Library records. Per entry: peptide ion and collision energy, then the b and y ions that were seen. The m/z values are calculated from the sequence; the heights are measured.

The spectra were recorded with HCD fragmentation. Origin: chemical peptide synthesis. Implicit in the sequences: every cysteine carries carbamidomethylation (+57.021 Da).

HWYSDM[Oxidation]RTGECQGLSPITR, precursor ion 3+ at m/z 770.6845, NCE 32
> x 175.119 | h 42 | annotation y1
> x 324.146 | h 100 | annotation b2
> x 486.303 | h 19 | annotation y4
> x 573.336 | h 18 | annotation y5
> x 689.268 | h 9 | annotation b5
> x 737.875 | h 12 | annotation y13++
> x 743.441 | h 23 | annotation y7
> x 811.393 | h 31 | annotation y14++
> x 912.422 | h 17 | annotation y16++
> x 993.954 | h 40 | annotation y17++
> x 1031.530 | h 18 | annotation y9
> x 1086.994 | h 30 | annotation y18++
> x 1217.594 | h 17 | annotation y11
> x 1318.642 | h 15 | annotation y12

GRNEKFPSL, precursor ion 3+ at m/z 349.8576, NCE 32
> x 132.102 | h 100 | annotation y1
> x 214.130 | h 22 | annotation b2
> x 219.134 | h 13 | annotation y2
> x 316.187 | h 4 | annotation y3
> x 328.173 | h 28 | annotation b3
> x 366.693 | h 91 | annotation b6++
> x 457.215 | h 76 | annotation b4
> x 585.310 | h 68 | annotation b5
> x 732.379 | h 21 | annotation b6

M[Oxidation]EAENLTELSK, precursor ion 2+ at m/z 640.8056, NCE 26
> x 147.113 | h 8 | annotation y1
> x 234.145 | h 27 | annotation y2
> x 277.085 | h 63 | annotation b2
> x 347.229 | h 16 | annotation y3
> x 348.122 | h 38 | annotation b3
> x 476.271 | h 14 | annotation y4
> x 477.165 | h 13 | annotation b4
> x 502.767 | h 2 | annotation y9++
> x 577.319 | h 31 | annotation y5
> x 591.208 | h 4 | annotation b5
> x 690.403 | h 17 | annotation y6
> x 704.292 | h 7 | annotation b6
> x 804.446 | h 40 | annotation y7
> x 933.489 | h 55 | annotation y8
> x 1004.526 | h 100 | annotation y9
> x 1047.466 | h 4 | annotation b9
> x 1133.568 | h 14 | annotation y10

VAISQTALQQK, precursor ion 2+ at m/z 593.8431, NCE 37
> x 147.113 | h 14 | annotation y1
> x 171.113 | h 100 | annotation b2
> x 275.171 | h 29 | annotation y2
> x 284.197 | h 11 | annotation b3
> x 371.229 | h 5 | annotation b4
> x 403.230 | h 31 | annotation y3
> x 452.248 | h 1 | annotation y8++
> x 499.287 | h 8 | annotation b5
> x 516.314 | h 41 | annotation y4
> x 587.351 | h 39 | annotation y5
> x 600.335 | h 1 | annotation b6
> x 671.372 | h 8 | annotation b7
> x 688.399 | h 61 | annotation y6
> x 816.457 | h 16 | annotation y7
> x 903.489 | h 94 | annotation y8
> x 1016.573 | h 19 | annotation y9
> x 1087.611 | h 9 | annotation y10

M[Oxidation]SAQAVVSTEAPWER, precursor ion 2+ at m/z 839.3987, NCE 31
> x 175.119 | h 11 | annotation y1
> x 235.075 | h 34 | annotation b2
> x 304.162 | h 3 | annotation y2
> x 306.112 | h 26 | annotation b3
> x 434.170 | h 17 | annotation b4
> x 505.208 | h 20 | annotation b5
> x 587.294 | h 30 | annotation y4
> x 587.299 | h 30 | annotation y10++
> x 604.276 | h 14 | annotation b6
> x 658.331 | h 28 | annotation y5
> x 703.344 | h 4 | annotation b7
> x 787.373 | h 12 | annotation y6
> x 888.421 | h 18 | annotation y7
> x 975.453 | h 81 | annotation y8
> x 1074.521 | h 100 | annotation y9
> x 1173.590 | h 52 | annotation y10
> x 1244.627 | h 45 | annotation y11
> x 1372.686 | h 27 | annotation y12
> x 1443.723 | h 6 | annotation y13
> x 1530.755 | h 3 | annotation y14